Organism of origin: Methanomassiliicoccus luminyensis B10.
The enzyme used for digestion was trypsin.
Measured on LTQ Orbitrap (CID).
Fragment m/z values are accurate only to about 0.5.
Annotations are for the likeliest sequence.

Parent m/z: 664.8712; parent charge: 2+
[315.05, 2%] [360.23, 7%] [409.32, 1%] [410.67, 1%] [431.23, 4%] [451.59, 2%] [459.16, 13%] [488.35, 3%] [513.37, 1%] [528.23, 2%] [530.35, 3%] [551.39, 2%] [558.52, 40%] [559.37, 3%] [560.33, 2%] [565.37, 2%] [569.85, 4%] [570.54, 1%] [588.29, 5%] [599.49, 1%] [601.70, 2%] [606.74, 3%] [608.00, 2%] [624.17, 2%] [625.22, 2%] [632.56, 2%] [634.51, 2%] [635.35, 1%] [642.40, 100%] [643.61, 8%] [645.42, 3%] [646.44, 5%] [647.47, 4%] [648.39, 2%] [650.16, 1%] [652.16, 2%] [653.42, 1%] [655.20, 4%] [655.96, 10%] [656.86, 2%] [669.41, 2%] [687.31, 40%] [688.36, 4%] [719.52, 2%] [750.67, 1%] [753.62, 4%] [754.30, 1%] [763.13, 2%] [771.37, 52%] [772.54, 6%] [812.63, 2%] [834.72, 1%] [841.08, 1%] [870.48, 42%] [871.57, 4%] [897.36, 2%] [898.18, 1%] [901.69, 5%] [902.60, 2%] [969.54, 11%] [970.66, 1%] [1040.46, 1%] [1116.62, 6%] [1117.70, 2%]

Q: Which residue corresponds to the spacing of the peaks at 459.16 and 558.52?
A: Between the peaks lies a gap of 99.36, matching valine (V), for which the residue mass is 99.07.

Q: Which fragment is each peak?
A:
* 431.23 = a4
* 459.16 = b4
* 488.35 = y4
* 528.23 = y5-NH3
* 530.35 = a5
* 558.52 = b5
* 559.37 = b5 isotope
* 642.40 = y6
* 655.96 = p-H2O++
* 669.41 = b6-H2O
* 687.31 = b6
* 688.36 = b6 isotope
* 771.37 = y7
* 772.54 = y7 isotope
* 870.48 = y8
* 871.57 = y8 isotope
* 969.54 = y9 or b9
* 1116.62 = y10
* 1117.70 = y10 isotope

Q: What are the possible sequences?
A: LVFVVEPGQANR
Confidence: 99%

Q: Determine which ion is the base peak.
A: For m/z 642.40, the assignment is y6: the last 6 residues (PGQANR), charge 1+.

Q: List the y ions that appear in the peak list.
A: y4, y6, y7, y8 and y10.

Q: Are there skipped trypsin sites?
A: Zero.

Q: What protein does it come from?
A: Probable transcription termination protein NusA (nusA, R9TCN9, Methanomassiliicoccus intestinalis), residues 36 to 47.